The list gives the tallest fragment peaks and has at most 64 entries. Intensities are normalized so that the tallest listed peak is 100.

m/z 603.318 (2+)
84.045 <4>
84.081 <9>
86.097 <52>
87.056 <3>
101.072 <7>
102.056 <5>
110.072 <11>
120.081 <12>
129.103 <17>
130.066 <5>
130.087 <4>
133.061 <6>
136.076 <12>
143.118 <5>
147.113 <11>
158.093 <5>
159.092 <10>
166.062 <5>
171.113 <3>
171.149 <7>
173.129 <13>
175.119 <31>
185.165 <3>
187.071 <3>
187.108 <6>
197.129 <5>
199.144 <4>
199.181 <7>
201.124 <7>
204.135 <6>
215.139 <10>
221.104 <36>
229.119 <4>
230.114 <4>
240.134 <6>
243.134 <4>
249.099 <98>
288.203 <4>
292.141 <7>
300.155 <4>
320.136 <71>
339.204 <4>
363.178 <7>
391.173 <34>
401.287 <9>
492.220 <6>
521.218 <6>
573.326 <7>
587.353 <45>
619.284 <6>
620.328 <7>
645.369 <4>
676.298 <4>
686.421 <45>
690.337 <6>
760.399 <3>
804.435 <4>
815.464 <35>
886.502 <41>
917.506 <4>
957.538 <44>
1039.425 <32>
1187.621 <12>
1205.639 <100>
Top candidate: [Gln->pyro-Glu]-QHAAEVGELLR
Posterior probability: 99%
Modified residues: cyclisation to pyroglutamate on the N-terminus | Molecular formula: C52H84N16O17 | Explained intensity: 63% | Bond coverage: 8 of 10 | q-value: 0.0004 | Source protein: Uncharacterized protein (SMACR_04784, A0A8S9A434) | Residues the ladder does not order: Q1-H2, G7-E8
Matched peaks: y1 at 175.119 | y2 at 288.203 | y3 at 401.287 | y5 at 587.353 | y6 at 686.421 | y7 at 815.464 | y8 at 886.502 | y9 at 957.538 | b2 at 249.099 | b3 at 320.136 | b4 at 391.173 | b6 at 619.284 | y1-NH3 at 158.093 | a1 at 84.045 | a2 at 221.104 | a3 at 292.141 | a4 at 363.178 | int(GE) at 187.071 | int(EV-CO) at 201.124 | int(EL-CO) at 215.139 | int(EV) at 229.119 | int(EL) at 243.134 | int(AEV) at 300.155 | imm(L/I) at 86.097 | imm(Q) at 101.072 | imm(E) at 102.056 | imm(H) at 110.072

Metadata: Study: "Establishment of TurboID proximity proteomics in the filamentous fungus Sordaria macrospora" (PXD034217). The sample was taken from Sordaria macrospora. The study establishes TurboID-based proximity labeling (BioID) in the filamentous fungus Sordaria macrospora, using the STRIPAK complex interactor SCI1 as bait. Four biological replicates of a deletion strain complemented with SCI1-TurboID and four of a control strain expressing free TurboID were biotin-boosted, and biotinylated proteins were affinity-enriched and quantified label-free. Sample conditions: material: mycelium; medium: Sordaria Westergaard's medium with 50 nM biotin and 40 mg/L arginine; time: 4 days growth; treatment: biotin boost 10 µM, 30 min; extract: biotin affinity purification (Strep-Tactin). Digestion: trypsin. Which instrument? Q Exactive HF. Charge deconvolution was applied to those fragments whose charge was readable.